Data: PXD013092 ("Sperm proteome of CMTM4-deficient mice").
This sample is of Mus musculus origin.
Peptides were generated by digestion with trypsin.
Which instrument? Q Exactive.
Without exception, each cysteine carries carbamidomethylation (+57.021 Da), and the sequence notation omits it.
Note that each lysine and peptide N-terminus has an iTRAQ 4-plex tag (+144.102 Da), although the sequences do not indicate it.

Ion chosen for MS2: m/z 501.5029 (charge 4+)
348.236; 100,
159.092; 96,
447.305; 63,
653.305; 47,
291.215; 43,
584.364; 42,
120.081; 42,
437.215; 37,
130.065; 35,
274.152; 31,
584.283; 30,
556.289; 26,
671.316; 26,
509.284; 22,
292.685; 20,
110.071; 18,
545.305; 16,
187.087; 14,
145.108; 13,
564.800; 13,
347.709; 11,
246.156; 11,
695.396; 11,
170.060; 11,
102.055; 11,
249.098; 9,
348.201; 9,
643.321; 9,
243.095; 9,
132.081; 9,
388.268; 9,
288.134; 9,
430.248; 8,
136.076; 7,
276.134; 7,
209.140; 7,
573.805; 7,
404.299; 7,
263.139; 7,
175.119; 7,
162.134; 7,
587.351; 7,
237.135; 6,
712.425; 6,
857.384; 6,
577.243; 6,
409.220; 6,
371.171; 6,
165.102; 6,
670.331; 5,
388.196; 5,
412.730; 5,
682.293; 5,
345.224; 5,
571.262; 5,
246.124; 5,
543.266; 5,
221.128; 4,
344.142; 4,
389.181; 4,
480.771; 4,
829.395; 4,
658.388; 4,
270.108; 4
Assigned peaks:
348.236  y2
159.092  W immonium
447.305  y3
653.305  b4-H2O
291.215  y1
584.364  y4
120.081  F immonium
437.215  b2
274.152  b1
584.283  b3
556.289  a3
671.316  b4
509.284  y8(2+)
292.685  y4(2+)
110.071  H immonium
145.108  tag ion
564.800  y9-H2O(2+)
246.156  a1
695.396  y5-NH3
102.055  E immonium
348.201  y5-NH3(2+)
643.321  a4
430.248  y6(2+)
136.076  Y immonium
276.134  int(FQ)
209.140  int(HV-CO)
573.805  y9(2+)
237.135  int(HV)
712.425  y5
409.220  a2
480.771  y7(2+)
Call: EYFSWEGTFQHVGK
Chance of being right: 99%
Modified residues: only the fixed ones; Molecular formula: C89[13C]6H131N21[15N]2O25; Mass error: -0.2 ppm; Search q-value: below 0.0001; Observed mass: 2001.982 Da